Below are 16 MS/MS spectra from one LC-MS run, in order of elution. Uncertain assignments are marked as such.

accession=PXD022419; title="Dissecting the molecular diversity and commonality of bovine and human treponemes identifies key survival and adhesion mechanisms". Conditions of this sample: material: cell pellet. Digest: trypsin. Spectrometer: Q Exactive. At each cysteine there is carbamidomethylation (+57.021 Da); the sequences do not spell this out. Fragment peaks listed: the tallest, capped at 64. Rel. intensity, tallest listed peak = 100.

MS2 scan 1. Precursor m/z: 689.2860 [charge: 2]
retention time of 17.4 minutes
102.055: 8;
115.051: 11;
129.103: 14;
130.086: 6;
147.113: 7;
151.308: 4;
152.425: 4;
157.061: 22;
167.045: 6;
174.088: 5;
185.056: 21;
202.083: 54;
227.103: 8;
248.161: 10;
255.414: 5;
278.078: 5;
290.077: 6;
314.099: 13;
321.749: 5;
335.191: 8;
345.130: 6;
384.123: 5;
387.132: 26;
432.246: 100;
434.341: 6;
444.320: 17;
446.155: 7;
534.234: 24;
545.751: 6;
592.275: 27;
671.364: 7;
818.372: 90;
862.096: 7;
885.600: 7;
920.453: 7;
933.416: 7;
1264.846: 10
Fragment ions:
147.113,y_1 +K
248.161,y_2 +T
335.191,y_3 +S
432.246,y_4 +P
592.275,y_5 +C
818.372,y_7 +PE
202.083,b_2 +SN
446.155,b_4 +ED
129.103,y_1-H2O
130.086,y_1-NH3
185.056,b_2-NH3
314.099,b_3-NH3
174.088,a_2
227.103,internal-PE
387.132,internal-PEC
102.055,E immonium
Peptide matches:
  SNEDNPECPSTK: 99%

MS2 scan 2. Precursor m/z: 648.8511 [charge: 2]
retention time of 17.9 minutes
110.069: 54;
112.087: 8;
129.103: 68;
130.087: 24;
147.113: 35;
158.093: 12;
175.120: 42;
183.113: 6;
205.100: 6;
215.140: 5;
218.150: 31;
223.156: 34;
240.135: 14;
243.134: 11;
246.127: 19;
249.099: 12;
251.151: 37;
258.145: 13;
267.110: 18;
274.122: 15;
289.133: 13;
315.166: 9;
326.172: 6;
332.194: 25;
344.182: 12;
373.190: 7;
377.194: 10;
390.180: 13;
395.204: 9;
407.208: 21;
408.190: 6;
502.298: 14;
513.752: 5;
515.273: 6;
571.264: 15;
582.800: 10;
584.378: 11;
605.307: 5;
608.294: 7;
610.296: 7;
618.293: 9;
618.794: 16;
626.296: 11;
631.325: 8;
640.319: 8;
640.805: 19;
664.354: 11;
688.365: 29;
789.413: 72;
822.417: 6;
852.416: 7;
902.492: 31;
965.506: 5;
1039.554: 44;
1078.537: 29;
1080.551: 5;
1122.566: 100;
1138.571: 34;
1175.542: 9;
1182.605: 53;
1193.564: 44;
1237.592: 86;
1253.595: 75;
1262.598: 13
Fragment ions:
147.113,y_1 +K
218.150,y_2 +A
332.194,y_3 +N
502.298,y_5 +GL
688.365,y_7 +GE
789.413,y_8 +T
902.492,y_9 +L
1039.554,y_10 +H
258.145,b_2 +KE
395.204,b_3 +H
852.416,b_8
965.506,b_9 +L
129.103,y_1-H2O
130.087,y_1-NH3
315.166,y_3-NH3
240.135,b_2-H2O
377.194,b_3-H2O
110.069,H immonium
Peptide matches:
  KEHLTGEGLNAK: 99%

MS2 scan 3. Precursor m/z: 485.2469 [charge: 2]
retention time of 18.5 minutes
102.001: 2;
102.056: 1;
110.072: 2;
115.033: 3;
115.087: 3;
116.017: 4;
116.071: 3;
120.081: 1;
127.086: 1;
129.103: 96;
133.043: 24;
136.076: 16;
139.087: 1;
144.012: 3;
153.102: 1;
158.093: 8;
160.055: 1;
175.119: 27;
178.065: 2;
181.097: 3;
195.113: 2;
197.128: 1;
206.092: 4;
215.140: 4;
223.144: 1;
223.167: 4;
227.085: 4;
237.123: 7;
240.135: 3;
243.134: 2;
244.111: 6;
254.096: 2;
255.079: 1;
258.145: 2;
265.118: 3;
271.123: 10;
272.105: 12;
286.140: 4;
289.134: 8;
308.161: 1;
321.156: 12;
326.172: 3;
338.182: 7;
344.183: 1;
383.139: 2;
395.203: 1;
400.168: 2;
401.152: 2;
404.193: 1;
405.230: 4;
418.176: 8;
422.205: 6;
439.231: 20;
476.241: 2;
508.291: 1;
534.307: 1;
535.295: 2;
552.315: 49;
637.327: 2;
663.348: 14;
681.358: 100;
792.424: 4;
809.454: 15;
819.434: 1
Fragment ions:
175.119,y_1 +R
338.182,y_2 +Y
439.231,y_3 +T
552.315,y_4 +L
681.358,y_5 +E
809.454,y_6 +K
405.230,y_6²⁺
289.134,b_2 +CK
418.176,b_3 +E
158.093,y_1-NH3
321.156,y_2-NH3
422.205,y_3-NH3
534.307,y_4-H2O
663.348,y_5-H2O
792.424,y_6-NH3
271.123,b_2-H2O
272.105,b_2-NH3
400.168,b_3-H2O
401.152,b_3-NH3
133.043,a_1
476.241,parent-H2O²⁺
197.128,internal-LT-H2O
215.140,internal-LT
237.123,internal-TY-CO
240.135,internal-KE-H2O
243.134,internal-EL
258.145,internal-KE
265.118,internal-TY
326.172,internal-ELT-H2O
344.183,internal-ELT
102.056,E immonium
136.076,Y immonium
Peptide matches:
  CKELTYR: 99%

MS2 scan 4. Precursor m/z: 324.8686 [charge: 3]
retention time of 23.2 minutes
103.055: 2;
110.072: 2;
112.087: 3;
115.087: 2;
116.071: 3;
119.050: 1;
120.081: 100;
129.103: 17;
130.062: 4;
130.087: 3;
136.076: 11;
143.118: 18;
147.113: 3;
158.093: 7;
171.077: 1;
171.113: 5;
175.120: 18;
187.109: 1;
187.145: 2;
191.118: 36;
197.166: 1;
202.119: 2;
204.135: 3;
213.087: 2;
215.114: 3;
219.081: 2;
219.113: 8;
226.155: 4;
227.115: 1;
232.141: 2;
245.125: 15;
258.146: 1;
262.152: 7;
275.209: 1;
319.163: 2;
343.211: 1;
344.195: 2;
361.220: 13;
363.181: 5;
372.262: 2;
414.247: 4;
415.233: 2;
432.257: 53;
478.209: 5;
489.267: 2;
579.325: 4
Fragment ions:
147.113,y_1 +K
275.209,y_2 +K
372.262,y_3 +P
129.103,y_1-H2O
130.087,y_1-NH3
120.081,F immonium
Peptide matches:
  KIPDFPKK: 85%

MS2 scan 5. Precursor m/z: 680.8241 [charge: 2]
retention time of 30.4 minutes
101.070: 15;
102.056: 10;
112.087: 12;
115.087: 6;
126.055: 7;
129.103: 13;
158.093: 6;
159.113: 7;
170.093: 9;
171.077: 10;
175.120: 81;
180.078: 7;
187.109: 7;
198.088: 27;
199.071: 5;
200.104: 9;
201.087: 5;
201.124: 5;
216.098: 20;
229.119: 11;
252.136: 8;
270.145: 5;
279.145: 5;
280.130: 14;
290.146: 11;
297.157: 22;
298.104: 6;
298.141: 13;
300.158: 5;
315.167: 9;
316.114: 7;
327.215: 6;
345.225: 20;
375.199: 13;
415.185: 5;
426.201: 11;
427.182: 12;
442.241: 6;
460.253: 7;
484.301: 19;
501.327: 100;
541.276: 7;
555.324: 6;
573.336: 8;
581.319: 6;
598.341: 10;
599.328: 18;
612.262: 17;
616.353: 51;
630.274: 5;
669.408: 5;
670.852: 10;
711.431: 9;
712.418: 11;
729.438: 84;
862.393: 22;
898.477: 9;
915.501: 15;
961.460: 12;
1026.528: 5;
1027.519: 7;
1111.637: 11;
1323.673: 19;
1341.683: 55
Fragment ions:
175.120,y_1 +R
290.146,y_2 +D
862.393,y_7
961.460,y_8 +V
201.087,b_2 +EA
158.093,y_1-NH3
630.274,y_5-NH3
102.056,a_1
101.070,Q immonium
112.087,R-NH3 immonium
Peptide matches:
  EAAQVSQELDDR: 90%

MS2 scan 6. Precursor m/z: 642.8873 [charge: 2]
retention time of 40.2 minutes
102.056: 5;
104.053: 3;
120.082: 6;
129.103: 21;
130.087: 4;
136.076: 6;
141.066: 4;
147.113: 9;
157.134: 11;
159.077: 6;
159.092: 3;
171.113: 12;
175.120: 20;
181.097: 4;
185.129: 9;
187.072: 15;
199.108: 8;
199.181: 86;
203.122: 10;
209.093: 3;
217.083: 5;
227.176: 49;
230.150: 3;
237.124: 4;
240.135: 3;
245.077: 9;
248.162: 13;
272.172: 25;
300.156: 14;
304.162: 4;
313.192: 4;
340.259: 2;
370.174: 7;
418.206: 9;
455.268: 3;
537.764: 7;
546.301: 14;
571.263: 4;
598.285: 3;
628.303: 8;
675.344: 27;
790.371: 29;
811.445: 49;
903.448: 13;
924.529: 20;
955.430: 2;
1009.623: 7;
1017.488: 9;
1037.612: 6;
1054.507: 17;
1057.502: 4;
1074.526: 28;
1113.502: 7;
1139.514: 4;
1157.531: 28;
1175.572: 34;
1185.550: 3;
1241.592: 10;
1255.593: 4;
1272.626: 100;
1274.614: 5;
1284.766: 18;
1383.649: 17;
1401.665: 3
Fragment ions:
147.113,y_1 +K
248.162,y_2 +T
455.268,b_4
313.192,b_6²⁺ +GI
811.445,b_8 +AD
924.529,b_9 +I
1037.612,b_10 +I
129.103,y_1-H2O
130.087,y_1-NH3
230.150,y_2-H2O
1009.623,a_10
1284.766,parent
Peptide matches:
  RAVQGIADIITK: 90%

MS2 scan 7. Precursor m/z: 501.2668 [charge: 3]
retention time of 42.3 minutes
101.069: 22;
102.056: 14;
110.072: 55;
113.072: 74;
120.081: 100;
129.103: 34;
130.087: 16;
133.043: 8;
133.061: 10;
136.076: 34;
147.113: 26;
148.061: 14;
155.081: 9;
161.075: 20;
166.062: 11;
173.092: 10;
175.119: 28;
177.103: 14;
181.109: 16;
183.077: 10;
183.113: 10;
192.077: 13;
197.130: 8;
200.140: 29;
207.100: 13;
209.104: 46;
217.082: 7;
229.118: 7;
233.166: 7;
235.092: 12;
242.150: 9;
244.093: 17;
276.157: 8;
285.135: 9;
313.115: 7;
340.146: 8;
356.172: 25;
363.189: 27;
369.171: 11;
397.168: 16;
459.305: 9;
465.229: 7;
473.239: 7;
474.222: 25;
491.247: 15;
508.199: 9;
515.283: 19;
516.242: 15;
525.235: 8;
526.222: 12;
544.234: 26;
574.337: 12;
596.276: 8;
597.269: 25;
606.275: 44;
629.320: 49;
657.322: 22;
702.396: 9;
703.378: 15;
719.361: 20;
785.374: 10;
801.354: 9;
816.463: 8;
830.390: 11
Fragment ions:
175.119,y_1 +R
459.305,y_4 +GVK
702.396,y_6 +EN
629.320,y_11-NH3²⁺
200.140,a_2
102.056,E immonium
133.043,C(cam) immonium
Peptide matches:
  NLLDACIENGVKR: 90%
Probable co-eluting peptide: GMAHFLQIDQSEK (3+, m/z 501.91): y_1 147.113, y_2 276.157, y_3 363.189, b_4 397.168, y_4 491.247, b_5 544.234, y_5 606.275, b_6 657.322, y_6 719.361, b_7 785.374

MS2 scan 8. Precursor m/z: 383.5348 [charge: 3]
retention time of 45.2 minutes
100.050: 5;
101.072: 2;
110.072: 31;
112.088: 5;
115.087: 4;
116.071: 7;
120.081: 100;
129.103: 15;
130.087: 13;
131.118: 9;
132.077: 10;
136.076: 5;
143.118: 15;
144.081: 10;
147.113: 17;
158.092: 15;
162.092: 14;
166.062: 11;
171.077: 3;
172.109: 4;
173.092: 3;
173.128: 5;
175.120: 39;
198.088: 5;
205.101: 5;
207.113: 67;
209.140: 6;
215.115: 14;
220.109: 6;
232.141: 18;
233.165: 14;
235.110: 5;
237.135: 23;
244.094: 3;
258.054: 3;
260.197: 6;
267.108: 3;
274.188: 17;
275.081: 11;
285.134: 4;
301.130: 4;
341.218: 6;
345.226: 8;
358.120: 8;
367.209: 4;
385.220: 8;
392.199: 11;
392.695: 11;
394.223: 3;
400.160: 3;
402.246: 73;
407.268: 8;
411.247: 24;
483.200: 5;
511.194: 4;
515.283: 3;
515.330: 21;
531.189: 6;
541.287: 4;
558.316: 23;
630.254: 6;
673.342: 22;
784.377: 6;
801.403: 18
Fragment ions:
175.120,y_1 +R
274.188,y_2 +V
411.247,y_3 +H
558.316,y_4 +F
673.342,y_5 +D
801.403,y_6 +Q
235.110,b_2 +SF
158.092,y_1-NH3
394.223,y_3-NH3
541.287,y_4-NH3
784.377,y_6-NH3
392.199,y_6-H2O²⁺
392.695,y_6-NH3²⁺
207.113,a_2
209.140,internal-HV-CO
237.135,internal-HV
244.094,internal-QD
285.134,internal-FH
400.160,internal-DFH
101.072,Q immonium
110.072,H immonium
112.088,R-NH3 immonium
120.081,F immonium
Peptide matches:
  SFIQDFHVR: 99%

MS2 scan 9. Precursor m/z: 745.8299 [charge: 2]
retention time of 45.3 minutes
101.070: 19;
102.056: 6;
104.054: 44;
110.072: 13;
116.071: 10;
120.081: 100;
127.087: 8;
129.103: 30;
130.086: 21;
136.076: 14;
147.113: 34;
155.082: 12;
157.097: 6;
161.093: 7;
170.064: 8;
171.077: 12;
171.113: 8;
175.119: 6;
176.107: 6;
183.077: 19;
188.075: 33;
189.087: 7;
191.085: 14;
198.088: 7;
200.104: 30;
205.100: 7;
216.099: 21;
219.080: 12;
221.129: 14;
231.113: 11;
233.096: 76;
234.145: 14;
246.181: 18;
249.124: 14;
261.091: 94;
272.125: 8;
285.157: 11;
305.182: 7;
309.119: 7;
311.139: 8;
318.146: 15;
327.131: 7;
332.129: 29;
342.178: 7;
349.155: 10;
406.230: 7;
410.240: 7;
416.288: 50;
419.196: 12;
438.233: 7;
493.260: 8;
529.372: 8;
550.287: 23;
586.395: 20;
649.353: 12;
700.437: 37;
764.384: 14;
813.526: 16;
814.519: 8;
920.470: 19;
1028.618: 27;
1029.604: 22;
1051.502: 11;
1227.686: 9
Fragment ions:
147.113,y_1 +K
219.080,b_2 +M[Oxidation]A
129.103,y_1-H2O
130.086,y_1-NH3
155.082,b_2-CH4SO
191.085,a_2
102.056,E immonium
104.054,M immonium
120.081,F immonium
136.076,Y immonium
Peptide matches:
  M[Oxidation]ASYDGFELENAK: 60%
Probable co-eluting peptide: STFTMGVDVGSTASK (2+, m/z 744.36): b_2 189.087, y_2 234.145, y_3 305.182, y_4 406.230, y_5 493.260, y_6 550.287, y_7 649.353, y_10 920.470, y_11 1051.502

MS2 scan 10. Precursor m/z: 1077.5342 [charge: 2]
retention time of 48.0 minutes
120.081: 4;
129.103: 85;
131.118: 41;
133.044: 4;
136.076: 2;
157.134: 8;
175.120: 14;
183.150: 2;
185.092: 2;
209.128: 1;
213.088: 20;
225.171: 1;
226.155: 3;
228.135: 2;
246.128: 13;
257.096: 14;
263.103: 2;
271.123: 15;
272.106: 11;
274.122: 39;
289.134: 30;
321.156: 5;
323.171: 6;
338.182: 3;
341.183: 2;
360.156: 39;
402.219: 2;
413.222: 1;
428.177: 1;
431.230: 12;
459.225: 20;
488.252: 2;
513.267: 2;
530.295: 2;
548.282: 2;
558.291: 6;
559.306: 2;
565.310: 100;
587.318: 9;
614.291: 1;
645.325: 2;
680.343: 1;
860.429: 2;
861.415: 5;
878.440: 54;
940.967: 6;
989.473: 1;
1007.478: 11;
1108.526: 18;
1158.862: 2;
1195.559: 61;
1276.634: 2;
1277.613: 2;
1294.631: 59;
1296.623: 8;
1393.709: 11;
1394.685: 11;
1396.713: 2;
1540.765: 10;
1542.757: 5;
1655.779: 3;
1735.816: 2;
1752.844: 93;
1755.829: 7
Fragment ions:
175.120,y_1 +R
338.182,y_2 +Y
565.310,y_5 +GGI
680.343,y_6 +D
878.440,y_8 +PT
1007.478,y_9 +E
1108.526,y_10 +T
1195.559,y_11 +S
1294.631,y_12 +V
1393.709,y_13 +V
1540.765,y_14 +F
1655.779,y_15 +D
1752.844,y_16 +P
940.967,y_17²⁺ +K
274.122,b_2 +LC
402.219,b_3 +K
614.291,b_5 +PD
860.429,b_7 +FV
1276.634,b_11
321.156,y_2-NH3
548.282,y_5-NH3
861.415,y_8-NH3
989.473,y_9-H2O
1277.613,y_12-NH3
1735.816,y_16-NH3
246.128,a_2
185.092,internal-PD-CO
213.088,internal-PD
226.155,internal-KP
228.135,internal-GGI
263.103,internal-DF
289.134,internal-CK
341.183,internal-KPD
360.156,internal-PDF
428.177,internal-PTDGG
459.225,internal-PDFV
488.252,internal-KPDF
558.291,internal-PDFVV
645.325,internal-PDFVVS
120.081,F immonium
133.044,C(cam) immonium
136.076,Y immonium
Peptide matches:
  LCKPDFVVSTEPTDGGIYR: 99%

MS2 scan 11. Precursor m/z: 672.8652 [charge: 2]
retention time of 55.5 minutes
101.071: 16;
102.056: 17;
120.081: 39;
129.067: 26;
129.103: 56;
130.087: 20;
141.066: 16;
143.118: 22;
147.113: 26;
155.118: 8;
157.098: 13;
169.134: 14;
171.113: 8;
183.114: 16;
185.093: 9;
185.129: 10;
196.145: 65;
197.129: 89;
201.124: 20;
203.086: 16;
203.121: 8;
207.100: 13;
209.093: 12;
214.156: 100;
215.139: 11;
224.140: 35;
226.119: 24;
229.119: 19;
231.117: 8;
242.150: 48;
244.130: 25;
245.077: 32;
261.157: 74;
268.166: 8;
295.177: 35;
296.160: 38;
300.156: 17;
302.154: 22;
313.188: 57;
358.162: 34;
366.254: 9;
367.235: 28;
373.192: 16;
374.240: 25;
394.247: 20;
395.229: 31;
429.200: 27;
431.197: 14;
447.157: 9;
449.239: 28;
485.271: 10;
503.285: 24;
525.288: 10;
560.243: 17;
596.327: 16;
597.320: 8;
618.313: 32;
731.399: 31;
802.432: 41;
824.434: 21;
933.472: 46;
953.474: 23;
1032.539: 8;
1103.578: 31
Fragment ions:
147.113,y_1 +K
261.157,y_2 +N
374.240,y_3 +I
503.285,y_4 +E
618.313,y_5 +D
731.399,y_6 +L
802.432,y_7 +A
933.472,y_8 +M
1032.539,y_9 +V
1103.578,y_10 +A
242.150,b_2 +QL
313.188,b_3 +A
129.103,y_1-H2O
130.087,y_1-NH3
244.130,y_2-NH3
485.271,y_4-H2O
224.140,b_2-H2O
295.177,b_3-H2O
296.160,b_3-NH3
394.247,b_4-H2O
395.229,b_4-NH3
525.288,b_5-H2O
596.327,b_6-H2O
824.434,b_8-H2O
953.474,b_9-H2O
101.071,a_1
214.156,a_2
143.118,internal-AV-CO
171.113,internal-AV
185.129,internal-LA
201.124,internal-LD-CO
203.086,internal-MA
203.121,internal-VM-CO
229.119,internal-LD
231.117,internal-VM
245.077,internal-DE
300.156,internal-ALD
302.154,internal-AVM
358.162,internal-LDE
373.192,internal-AVMA
429.200,internal-ALDE
431.197,internal-MALD
102.056,E immonium
Peptide matches:
  QLAVMALDEINK: 99%

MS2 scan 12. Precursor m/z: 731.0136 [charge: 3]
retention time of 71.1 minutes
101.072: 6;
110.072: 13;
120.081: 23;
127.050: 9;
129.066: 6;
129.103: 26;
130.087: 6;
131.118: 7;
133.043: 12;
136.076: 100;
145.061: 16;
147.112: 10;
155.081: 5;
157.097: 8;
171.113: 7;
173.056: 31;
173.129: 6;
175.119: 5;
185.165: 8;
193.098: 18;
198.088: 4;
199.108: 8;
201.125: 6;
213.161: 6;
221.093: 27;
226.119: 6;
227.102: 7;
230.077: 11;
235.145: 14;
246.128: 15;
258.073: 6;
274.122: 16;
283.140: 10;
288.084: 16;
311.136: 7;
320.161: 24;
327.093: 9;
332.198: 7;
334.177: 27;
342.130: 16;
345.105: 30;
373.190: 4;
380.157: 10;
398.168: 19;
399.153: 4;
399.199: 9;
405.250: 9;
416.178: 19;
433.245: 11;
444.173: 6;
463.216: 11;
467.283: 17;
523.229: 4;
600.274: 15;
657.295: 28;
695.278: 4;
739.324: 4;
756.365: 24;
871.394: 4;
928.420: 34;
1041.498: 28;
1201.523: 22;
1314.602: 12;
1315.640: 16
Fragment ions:
147.112,y_1 +K
463.216,y_4 +NDS
600.274,y_5 +H
657.295,y_6 +G
756.365,y_7 +V
871.394,y_8 +D
928.420,y_9 +G
1041.498,y_10 +I
1201.523,y_11 +C
1314.602,y_12 +L
129.103,y_1-H2O
130.087,y_1-NH3
327.093,b_4-NH3
230.077,internal-GDG
320.161,internal-GYV
334.177,internal-IGY
373.190,internal-VLC
433.245,internal-IGYV
110.072,H immonium
133.043,C(cam) immonium
136.076,Y immonium
Peptide matches:
  NGDGTIGYVLCIGDVGHNDSK: 99%

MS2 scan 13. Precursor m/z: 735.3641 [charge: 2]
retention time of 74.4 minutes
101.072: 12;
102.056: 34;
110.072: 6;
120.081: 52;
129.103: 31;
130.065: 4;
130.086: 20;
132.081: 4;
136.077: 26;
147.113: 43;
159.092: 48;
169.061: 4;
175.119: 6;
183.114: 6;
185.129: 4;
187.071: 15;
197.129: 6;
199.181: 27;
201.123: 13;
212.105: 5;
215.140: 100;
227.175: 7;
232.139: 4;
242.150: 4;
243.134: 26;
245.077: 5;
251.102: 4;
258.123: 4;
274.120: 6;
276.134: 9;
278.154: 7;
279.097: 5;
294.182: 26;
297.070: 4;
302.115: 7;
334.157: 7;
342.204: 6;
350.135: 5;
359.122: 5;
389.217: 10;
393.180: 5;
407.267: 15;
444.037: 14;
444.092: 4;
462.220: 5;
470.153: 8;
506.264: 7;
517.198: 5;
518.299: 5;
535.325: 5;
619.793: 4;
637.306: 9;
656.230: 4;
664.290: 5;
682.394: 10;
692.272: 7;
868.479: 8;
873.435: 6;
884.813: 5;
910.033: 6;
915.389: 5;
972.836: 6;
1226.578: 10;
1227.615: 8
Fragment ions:
147.113,y_1 +K
278.154,y_2 +M
393.180,y_3 +D
506.264,y_4 +L
637.306,y_5 +M
227.175,b_2 +IL
342.204,b_3 +D
129.103,y_1-H2O
130.086,y_1-NH3
199.181,a_2
350.135,internal-DYA
136.077,Y immonium
159.092,W immonium
Peptide matches:
  ILDYAAWMLDMK: 95%
Probable co-eluting peptide: LEGGEDWFQLFK (2+, m/z 734.86): b_2 243.134, y_2 294.182, y_3 407.267, y_4 535.325, y_5 682.394, y_6 868.479, y_10 1226.578

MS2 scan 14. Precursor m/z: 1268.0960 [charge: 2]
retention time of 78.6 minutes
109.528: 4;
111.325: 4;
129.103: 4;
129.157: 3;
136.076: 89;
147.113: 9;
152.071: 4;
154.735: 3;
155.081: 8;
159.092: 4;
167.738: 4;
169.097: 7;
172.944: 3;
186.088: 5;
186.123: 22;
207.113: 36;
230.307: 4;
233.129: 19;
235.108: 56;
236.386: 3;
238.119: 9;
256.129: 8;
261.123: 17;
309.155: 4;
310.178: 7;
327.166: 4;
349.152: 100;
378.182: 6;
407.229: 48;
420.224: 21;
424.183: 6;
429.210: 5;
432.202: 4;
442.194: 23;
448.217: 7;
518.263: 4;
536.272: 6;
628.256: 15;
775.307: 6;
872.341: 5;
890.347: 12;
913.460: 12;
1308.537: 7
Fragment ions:
147.113,y_1 +K
310.178,y_2 +Y
407.229,y_3 +P
536.272,y_4 +E
913.460,y_7 +YTL
235.108,b_2 +YA
349.152,b_3 +N
448.217,b_4 +V
129.103,y_1-H2O
518.263,y_4-H2O
207.113,a_2
420.224,a_4
155.081,internal-PG
186.088,internal-AN
233.129,internal-PY-CO
238.119,internal-PGT-H2O
256.129,internal-PGT
261.123,internal-PY
327.166,internal-PGTA
442.194,internal-PGTAD
136.076,Y immonium
159.092,W immonium
Peptide matches:
  YANVPGTADADFDWVYTLEPYK: 90%

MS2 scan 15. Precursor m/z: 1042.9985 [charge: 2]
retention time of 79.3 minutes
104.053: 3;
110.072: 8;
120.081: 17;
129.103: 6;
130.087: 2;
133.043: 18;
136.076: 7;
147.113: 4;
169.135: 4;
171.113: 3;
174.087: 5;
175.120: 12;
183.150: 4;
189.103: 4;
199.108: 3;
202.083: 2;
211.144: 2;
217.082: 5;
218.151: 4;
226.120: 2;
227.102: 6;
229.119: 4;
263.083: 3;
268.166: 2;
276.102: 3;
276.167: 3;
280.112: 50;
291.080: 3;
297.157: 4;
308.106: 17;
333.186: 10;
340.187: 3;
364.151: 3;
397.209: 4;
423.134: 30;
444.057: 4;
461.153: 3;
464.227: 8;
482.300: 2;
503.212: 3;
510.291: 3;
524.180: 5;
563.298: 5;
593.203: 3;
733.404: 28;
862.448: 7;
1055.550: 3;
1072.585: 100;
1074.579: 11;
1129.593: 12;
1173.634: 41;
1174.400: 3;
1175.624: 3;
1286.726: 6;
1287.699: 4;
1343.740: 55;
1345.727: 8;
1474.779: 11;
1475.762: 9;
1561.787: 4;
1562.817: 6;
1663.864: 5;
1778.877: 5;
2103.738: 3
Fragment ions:
175.120,y_1 +R
276.167,y_2 +T
333.186,y_3 +G
464.227,y_4 +M
563.298,y_5 +V
733.404,y_7 +GL
862.448,y_8 +E
1072.585,y_10 +PL
1173.634,y_11 +T
1286.726,y_12 +L
1343.740,y_13 +G
1474.779,y_14 +M
308.106,b_2 +CF
423.134,b_3 +D
524.180,b_4 +T
1055.550,y_10-NH3
593.203,b_5-H2O
133.043,a_1
280.112,a_2
171.113,internal-GL
183.150,internal-PL-CO
199.108,internal-TP
211.144,internal-PL
217.082,internal-DT
276.102,internal-SMG
340.187,internal-PLE
364.151,internal-FDT
397.209,internal-PLEG
510.291,internal-PLEGL
104.053,M immonium
120.081,F immonium
Peptide matches:
  CFDTSMGLTPLEGLVMGTR: 99%

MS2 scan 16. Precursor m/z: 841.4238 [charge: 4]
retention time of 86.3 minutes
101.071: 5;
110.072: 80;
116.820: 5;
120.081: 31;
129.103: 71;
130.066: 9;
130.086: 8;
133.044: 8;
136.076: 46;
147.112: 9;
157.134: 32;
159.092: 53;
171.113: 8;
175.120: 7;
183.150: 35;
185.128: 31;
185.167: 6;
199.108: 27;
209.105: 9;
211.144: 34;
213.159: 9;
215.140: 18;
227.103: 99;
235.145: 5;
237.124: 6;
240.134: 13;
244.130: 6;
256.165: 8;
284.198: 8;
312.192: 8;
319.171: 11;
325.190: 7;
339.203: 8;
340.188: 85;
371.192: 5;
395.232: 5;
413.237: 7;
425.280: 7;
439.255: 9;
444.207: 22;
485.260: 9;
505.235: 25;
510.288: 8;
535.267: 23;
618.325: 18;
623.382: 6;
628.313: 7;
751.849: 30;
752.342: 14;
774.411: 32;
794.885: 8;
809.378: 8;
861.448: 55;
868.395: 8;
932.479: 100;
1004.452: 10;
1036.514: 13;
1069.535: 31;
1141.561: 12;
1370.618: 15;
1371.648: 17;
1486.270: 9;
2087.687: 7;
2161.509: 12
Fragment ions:
175.120,y_1 +R
319.171,y_3 +SG
505.235,y_5 +GE
618.325,y_6 +L
774.411,y_8 +GV
861.448,y_9 +S
932.479,y_10 +A
1069.535,y_11 +H
535.267,y_11²⁺
628.313,y_13²⁺ +DA
1370.618,y_14 +D
211.144,b_2 +LP
340.188,b_3 +E
623.382,b_6 +IVA
183.150,a_2
312.192,a_3
157.134,internal-AL-CO
171.113,internal-VA
185.128,internal-AL
185.167,internal-IV-CO
199.108,internal-PE-CO
209.105,internal-AH
213.159,internal-IV
215.140,internal-LT
227.103,internal-PE
244.130,internal-SGV
256.165,internal-ALA
284.198,internal-IVA
413.237,internal-EIVA
439.255,internal-PEIV
110.072,H immonium
133.044,C(cam) immonium
136.076,Y immonium
Peptide matches:
  LPEIVALAEKYECLTYVDDAHASGVLGESGR: 90%